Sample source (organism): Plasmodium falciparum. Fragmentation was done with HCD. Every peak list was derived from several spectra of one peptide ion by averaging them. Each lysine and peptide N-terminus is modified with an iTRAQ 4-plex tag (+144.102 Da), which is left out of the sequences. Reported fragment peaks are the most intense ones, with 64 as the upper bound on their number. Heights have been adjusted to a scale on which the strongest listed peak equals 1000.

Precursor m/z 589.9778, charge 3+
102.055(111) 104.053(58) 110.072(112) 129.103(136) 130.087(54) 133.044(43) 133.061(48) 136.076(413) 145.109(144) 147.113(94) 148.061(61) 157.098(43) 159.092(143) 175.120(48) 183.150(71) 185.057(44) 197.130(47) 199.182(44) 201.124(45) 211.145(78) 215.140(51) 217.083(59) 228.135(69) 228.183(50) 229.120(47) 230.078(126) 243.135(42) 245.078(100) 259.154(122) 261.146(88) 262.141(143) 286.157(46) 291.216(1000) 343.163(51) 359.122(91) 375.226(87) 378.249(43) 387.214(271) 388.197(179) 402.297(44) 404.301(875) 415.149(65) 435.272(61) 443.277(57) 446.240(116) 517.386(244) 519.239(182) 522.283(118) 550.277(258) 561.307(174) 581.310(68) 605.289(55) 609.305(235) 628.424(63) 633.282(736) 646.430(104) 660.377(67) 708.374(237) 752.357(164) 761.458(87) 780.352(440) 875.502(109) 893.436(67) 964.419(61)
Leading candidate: NEMNFLNDEILK
Confidence: near certain, 99%
Mods: only the fixed ones | Molecular formula: C72[13C]6H126N18[15N]2O24S | Calculated monoisotopic mass: 1766.9117 Da | Cleavages seen: 11 of 11 | Stretches of unproven order: none
Fragment assignments: 102.055 is imm. E, 104.053 is imm. M, 145.109 is whole tag, 215.140 is internal-EI-CO, 217.083 is internal-DE-CO, 228.135 is internal-LN, 230.078 is internal-ND, 243.135 is internal-EI, 245.078 is internal-DE, 259.154 is b1, 291.216 is y1, 343.163 is internal-LND, 359.122 is internal-NDE, 388.197 is b2, 404.301 is y2, 517.386 is y3, 519.239 is b3, 605.289 is a4, 628.424 is y4-H2O, 633.282 is b4, 646.430 is y4, 752.357 is a5, 761.458 is y5, 780.352 is b5, 875.502 is y6, 893.436 is b6